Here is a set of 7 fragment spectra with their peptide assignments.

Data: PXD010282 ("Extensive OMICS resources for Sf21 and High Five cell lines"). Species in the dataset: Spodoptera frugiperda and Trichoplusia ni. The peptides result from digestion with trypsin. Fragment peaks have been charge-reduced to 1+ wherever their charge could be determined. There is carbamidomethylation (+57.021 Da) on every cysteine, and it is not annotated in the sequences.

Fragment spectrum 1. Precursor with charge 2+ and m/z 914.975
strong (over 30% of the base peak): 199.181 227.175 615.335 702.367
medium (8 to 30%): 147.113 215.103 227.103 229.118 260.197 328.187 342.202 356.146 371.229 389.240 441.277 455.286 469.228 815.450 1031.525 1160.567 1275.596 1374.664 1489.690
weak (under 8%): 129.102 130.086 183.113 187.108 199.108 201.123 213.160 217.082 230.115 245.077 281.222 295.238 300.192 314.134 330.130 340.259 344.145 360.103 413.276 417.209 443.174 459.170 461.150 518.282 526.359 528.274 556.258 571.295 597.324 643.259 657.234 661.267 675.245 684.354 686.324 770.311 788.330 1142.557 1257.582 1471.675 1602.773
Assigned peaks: {"147.113": "y1 +K", "260.197": "y2 +L", "389.240": "y3 +E", "518.282": "y4 +E", "615.335": "y5 +P", "702.367": "y6 +S", "815.450": "y7 +L", "1031.525": "y9 +DT", "1160.567": "y10 +E", "1275.596": "y11 +D", "1374.664": "y12 +V", "1489.690": "y13 +D", "1602.773": "y14 +I", "227.175": "b2 +LL", "340.259": "b3 +I", "455.286": "b4 +D", "129.102": "y1-H2O", "130.086": "y1-NH3", "371.229": "y3-H2O", "597.324": "y5-H2O", "684.354": "y6-H2O", "1142.557": "y10-H2O", "1257.582": "y11-H2O", "1471.675": "y13-H2O", "199.181": "a2", "183.113": "internal LS-H2O", "187.108": "internal DV-CO", "199.108": "internal PE-CO", "201.123": "internal LS", "215.103": "internal DV", "217.082": "internal DT", "227.103": "internal PE", "229.118": "internal ID", "245.077": "internal DE", "314.134": "internal SPE", "328.187": "internal IDV", "330.130": "internal DVD", "342.202": "internal LID", "344.145": "internal VDE", "356.146": "internal PEE", "360.103": "internal DED", "443.174": "internal SPEE", "459.170": "internal DVDE", "461.150": "internal DEDT", "469.228": "internal PEEL"}
Candidate: LLIDVDEDTLSPEELK [almost certain, 99%]
Matched intensity: 92%
Bonds covered: 13 of 15
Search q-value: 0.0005

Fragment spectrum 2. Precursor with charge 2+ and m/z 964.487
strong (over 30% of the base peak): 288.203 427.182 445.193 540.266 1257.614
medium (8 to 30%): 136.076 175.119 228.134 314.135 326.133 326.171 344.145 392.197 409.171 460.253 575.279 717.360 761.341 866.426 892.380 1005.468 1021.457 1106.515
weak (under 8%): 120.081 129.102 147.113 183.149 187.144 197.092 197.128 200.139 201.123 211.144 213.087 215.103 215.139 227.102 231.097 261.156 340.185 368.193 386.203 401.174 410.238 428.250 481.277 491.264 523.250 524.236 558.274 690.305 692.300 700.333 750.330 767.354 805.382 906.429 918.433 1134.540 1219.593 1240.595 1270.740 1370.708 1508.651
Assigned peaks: {"147.113": "y1 +K", "261.156": "y2 +N", "392.197": "y3 +M", "491.264": "y4 +V", "717.360": "y6 +PE", "918.433": "y8 +SN", "1257.614": "y11 +PLE", "1370.708": "y12 +I", "215.103": "b2 +[+42.0106]-AT", "344.145": "b3 +E", "445.193": "b4 +T", "558.274": "b5 +L", "129.102": "y1-H2O", "700.333": "y6-NH3", "1240.595": "y11-NH3", "197.092": "b2-H2O", "326.133": "b3-H2O", "427.182": "b4-H2O", "540.266": "b5-H2O", "183.149": "internal IP-CO", "187.144": "internal TL-CO", "197.128": "internal TL-H2O", "211.144": "internal IP", "213.087": "internal TE-H2O", "215.139": "internal TL", "227.102": "internal PE", "231.097": "internal TE", "326.171": "internal PEV", "340.185": "internal PLE"}
Candidate: [+42.0106]-ATETLIPLESNPEVMNK [almost certain, 99%]
Matched intensity: 54%
Bonds covered: 11 of 16
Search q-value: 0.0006

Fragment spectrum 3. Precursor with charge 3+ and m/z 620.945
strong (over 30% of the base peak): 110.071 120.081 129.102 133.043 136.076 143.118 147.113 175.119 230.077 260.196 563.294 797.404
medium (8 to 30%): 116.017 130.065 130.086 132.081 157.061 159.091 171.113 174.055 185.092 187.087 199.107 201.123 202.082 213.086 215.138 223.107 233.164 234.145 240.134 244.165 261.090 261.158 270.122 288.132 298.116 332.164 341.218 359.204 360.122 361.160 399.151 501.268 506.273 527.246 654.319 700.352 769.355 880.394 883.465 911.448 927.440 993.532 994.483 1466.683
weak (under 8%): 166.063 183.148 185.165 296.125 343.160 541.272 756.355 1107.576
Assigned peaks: {"175.119": "y1 +R", "359.204": "y3 +PS", "506.273": "y4 +F", "563.294": "y5 +G", "700.352": "y6 +H", "797.404": "y7 +P", "911.448": "y8 +N", "171.113": "b2 +GI", "994.483": "y9-CH4SO", "1107.576": "y10-CH4SO", "1466.683": "y13-CH4SO", "143.118": "a2", "360.122": "internal PDM[+15.9949]", "110.071": "imm(H)", "120.081": "imm(F)", "133.043": "imm(C(cam))"}
Candidate: GICPDM[+15.9949]IM[+15.9949]NPHGFPSR [almost certain, 99%]
Matched intensity: 40%
Bonds covered: 8 of 15
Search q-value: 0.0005

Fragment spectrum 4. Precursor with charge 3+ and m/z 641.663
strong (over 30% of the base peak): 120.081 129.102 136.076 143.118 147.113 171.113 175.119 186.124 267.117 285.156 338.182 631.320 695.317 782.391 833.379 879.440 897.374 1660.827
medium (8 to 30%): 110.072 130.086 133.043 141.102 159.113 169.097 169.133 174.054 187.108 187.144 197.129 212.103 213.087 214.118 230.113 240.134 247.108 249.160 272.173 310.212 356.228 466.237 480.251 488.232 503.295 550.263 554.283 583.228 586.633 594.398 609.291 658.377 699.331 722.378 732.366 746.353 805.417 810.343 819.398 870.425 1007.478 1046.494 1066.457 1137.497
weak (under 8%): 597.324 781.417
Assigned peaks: {"147.113": "y1 +K", "480.251": "y4 +SM[+15.9949]V", "609.291": "y5 +E", "722.378": "y6 +L", "594.398": "b6", "130.086": "y1-NH3", "658.377": "y6-CH4SO", "805.417": "y7-CH4SO", "129.102": "a2", "133.043": "imm(C(cam))"}
Candidate: VGKPVICATQM[+15.9949]LESM[+15.9949]VK [highly likely, 90%]
Matched intensity: 14%
Bonds covered: 5 of 16
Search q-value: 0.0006
Protein match: Pyruvate kinase (LOC118281561, A0A2H1V6Z8)
Protein positions: 325-341
Taxon: Spodoptera frugiperda

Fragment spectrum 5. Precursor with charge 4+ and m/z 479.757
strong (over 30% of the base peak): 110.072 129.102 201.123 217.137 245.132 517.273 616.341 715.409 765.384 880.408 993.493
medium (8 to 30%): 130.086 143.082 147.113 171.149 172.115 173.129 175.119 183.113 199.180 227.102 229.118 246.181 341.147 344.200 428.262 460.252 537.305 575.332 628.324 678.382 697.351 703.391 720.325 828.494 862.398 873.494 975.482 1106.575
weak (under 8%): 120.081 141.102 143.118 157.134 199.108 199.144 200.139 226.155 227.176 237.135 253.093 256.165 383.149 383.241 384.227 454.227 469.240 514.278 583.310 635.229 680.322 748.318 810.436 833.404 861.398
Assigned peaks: {"147.113": "y1 +K", "246.181": "y2 +V", "383.241": "y3 +H", "514.278": "y4 +M", "628.324": "y5 +N", "765.384": "y6 +H", "880.408": "y7 +D", "993.493": "y8 +L", "1106.575": "y9 +L", "229.118": "b2 +DL", "583.310": "b5 +KPE", "697.351": "b6 +N", "810.436": "b7 +L", "129.102": "y1-H2O", "130.086": "y1-NH3", "862.398": "y7-H2O", "975.482": "y8-H2O", "680.322": "b6-NH3", "201.123": "a2", "341.147": "internal PEN", "383.149": "internal HNM", "454.227": "internal PENL", "469.240": "internal KPEN", "110.072": "imm(H)"}
Candidate: DLKPENLLLDHNMHVK [almost certain, 99%]
Matched intensity: 39%
Bonds covered: 12 of 15
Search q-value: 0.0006

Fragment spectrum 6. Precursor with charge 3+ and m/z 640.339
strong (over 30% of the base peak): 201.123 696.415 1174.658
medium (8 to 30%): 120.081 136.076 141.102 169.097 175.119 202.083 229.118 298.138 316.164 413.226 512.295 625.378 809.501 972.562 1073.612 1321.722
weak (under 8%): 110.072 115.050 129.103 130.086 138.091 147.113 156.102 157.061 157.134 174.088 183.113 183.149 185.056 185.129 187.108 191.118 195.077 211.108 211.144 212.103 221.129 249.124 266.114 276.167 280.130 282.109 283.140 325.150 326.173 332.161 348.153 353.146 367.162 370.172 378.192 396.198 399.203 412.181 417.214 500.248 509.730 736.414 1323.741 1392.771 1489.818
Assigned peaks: {"175.119": "y1 +R", "276.167": "y2 +T", "413.226": "y3 +H", "512.295": "y4 +V", "625.378": "y5 +L", "696.415": "y6 +A", "809.501": "y7 +L", "972.562": "y8 +Y", "1073.612": "y9 +T", "1174.658": "y10 +T", "1321.722": "y11 +F", "1392.771": "y12 +A", "1489.818": "y13 +P", "229.118": "b2 +DL", "396.198": "y3-NH3", "736.414": "y13-H2O^2", "211.108": "b2-H2O", "298.138": "b3-H2O", "412.181": "b4-H2O", "201.123": "a2", "141.102": "internal PA-CO", "157.134": "internal LA-CO", "169.097": "internal PA", "174.088": "internal SN-CO", "185.129": "internal LA", "202.083": "internal SN", "212.103": "internal NP", "221.129": "internal FT-CO", "249.124": "internal FT", "283.140": "internal NPA", "316.164": "internal PAF", "370.172": "internal SNPA", "417.214": "internal PAFT", "110.072": "imm(H)", "120.081": "imm(F)", "136.076": "imm(Y)"}
Candidate: DLSNPAFTTYLALVHTR [almost certain, 99%]
Matched intensity: 85%
Bonds covered: 14 of 16
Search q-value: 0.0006

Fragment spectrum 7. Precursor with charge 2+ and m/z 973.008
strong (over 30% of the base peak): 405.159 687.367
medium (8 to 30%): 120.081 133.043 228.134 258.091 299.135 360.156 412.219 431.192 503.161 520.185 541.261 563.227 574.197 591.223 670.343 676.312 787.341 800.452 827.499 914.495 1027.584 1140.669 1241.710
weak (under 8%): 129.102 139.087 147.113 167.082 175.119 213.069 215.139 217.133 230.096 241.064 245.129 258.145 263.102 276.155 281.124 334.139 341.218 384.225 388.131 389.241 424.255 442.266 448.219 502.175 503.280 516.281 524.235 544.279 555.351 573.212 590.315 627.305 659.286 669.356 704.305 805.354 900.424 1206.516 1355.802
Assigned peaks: {"147.113": "y1 +K", "276.155": "y2 +E", "389.241": "y3 +L", "503.280": "y4 +N", "590.315": "y5 +S", "687.367": "y6 +P", "800.452": "y7 +I", "914.495": "y8 +N", "1027.584": "y9 +I", "1140.669": "y10 +I", "1241.710": "y11 +T", "258.091": "b2 +CP", "405.159": "b3 +F", "520.185": "b4 +D", "591.223": "b5 +A", "704.305": "b6 +I", "805.354": "b7 +T", "129.102": "y1-H2O", "258.145": "y2-H2O", "669.356": "y6-H2O", "670.343": "y6-NH3", "502.175": "b4-H2O", "573.212": "b5-H2O", "787.341": "b7-H2O", "900.424": "b8-H2O", "133.043": "a1", "230.096": "a2", "563.227": "a5", "676.312": "a6", "215.139": "internal IT", "217.133": "internal PF-CO", "228.134": "internal IN", "245.129": "internal PF", "263.102": "internal FD", "281.124": "internal PSN-H2O", "299.135": "internal PSN", "334.139": "internal FDA", "341.218": "internal IIN", "360.156": "internal PFD", "412.219": "internal NIPS", "431.192": "internal PFDA", "442.266": "internal TIIN", "541.261": "internal PSNLE", "544.279": "internal PFDAI", "120.081": "imm(F)"}
Candidate: CPFDAITIINIPSNLEK [almost certain, 99%]
Matched intensity: 84%
Bonds covered: 15 of 16
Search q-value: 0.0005